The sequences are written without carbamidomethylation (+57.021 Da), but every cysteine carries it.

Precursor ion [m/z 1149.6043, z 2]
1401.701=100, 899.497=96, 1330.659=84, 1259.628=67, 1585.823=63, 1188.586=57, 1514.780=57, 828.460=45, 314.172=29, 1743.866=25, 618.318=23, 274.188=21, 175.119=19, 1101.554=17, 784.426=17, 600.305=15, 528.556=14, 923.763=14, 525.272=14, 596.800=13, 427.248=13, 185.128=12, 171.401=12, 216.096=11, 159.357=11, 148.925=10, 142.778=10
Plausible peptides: {"LAELQSAALAAASSDAPISGAEVR": "secure, 99%"}
Chemical formula: C97H164N28O36
Calculated mass: 2297.1863 Da
Matched intensity: 87%
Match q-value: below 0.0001
Source protein: Uncharacterized protein (TGME49_269290, S8GIN8)
Residues: 130-153
Observed mass: 2297.194 Da
Stretches of unproven order: L1-A2, L4-Q5, S6-A7, S14-D15, P17-I18, S19-E22
Fragment assignments:
- y1, 175.119
- y2, 274.188
- y6, 618.318
- y8, 828.460
- y9, 899.497
- y11, 1101.554
- y12, 1188.586
- y13, 1259.628
- y14, 1330.659
- y15, 1401.701
- y16, 1514.780
- y17, 1585.823
- y19, 1743.866
- b2, 185.128
- b3, 314.172
- b8, 784.426
- y6-18, 600.305
- int(QS), 216.096

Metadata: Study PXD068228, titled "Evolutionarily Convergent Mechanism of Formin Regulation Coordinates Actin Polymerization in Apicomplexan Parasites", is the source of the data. Derived from Toxoplasma gondii ME49. Sample details: strain: ME49; extract: in-gel tryptic digest. Proteolytic enzyme: trypsin. Mass spectrometer: Orbitrap Eclipse.